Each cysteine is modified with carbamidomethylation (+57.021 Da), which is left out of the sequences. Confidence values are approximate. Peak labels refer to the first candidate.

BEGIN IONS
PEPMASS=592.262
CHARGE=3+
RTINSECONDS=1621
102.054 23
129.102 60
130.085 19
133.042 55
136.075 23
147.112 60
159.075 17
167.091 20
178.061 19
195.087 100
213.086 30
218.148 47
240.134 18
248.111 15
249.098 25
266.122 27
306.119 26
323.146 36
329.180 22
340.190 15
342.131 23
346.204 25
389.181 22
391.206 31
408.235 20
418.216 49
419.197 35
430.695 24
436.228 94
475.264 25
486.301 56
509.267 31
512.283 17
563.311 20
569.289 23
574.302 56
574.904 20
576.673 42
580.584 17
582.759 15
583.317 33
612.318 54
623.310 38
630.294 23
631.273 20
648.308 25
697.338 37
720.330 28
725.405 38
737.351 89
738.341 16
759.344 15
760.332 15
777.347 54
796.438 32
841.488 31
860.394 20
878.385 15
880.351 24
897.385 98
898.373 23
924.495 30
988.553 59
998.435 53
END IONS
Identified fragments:
  102.05 imm E
  129.10 y1-H2O+
  130.09 y1-NH3+
  133.04 imm C(cam)
  136.08 imm Y
  147.11 y1+
  213.09 internal PD
  218.15 y2+
  248.11 b2-H2O+
  249.10 b2-NH3+
  266.12 b2+
  306.12 b3-NH3+
  323.15 b3+
  329.18 y3-NH3+
  346.20 y3+
  389.18 b7++
  408.24 a4+
  418.22 b4-H2O+
  419.20 b4-NH3+
  430.70 b8-H2O++
  436.23 b4+
  509.27 y4+
  623.31 y5+
  630.29 b6-H2O+
  631.27 b6-NH3+
  648.31 b6+
  720.33 y6-NH3+
  737.35 y6+
  759.34 b7-H2O+
  760.33 b7-NH3+
  777.35 b7+
  860.39 b8-H2O+
  878.39 b8+
  880.35 y7-NH3+
  897.39 y7+
  998.44 y8+
Shortlist: {"QHGIPDETCNNYQAK": "very strong, 99%"}
PTMs: only the fixed ones
Formula: C73H111N23O27S
Calculated mass: 1773.7740 Da
Explained intensity: 59%
Cleavages seen: 12 of 14
Observed mass: 1773.764 Da
Residues the ladder does not order: Q1-H2, P5-D6
Another precursor seems to contribute: GHFNIQPNKK, charge 2, m/z 591.82; its peaks: b2+ 195.09, y4+ 486.30, b6+ 697.34, y7+ 841.49, y8+ 988.55

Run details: Sample source (organism): Homo sapiens. Precursor fragmentation: HCD.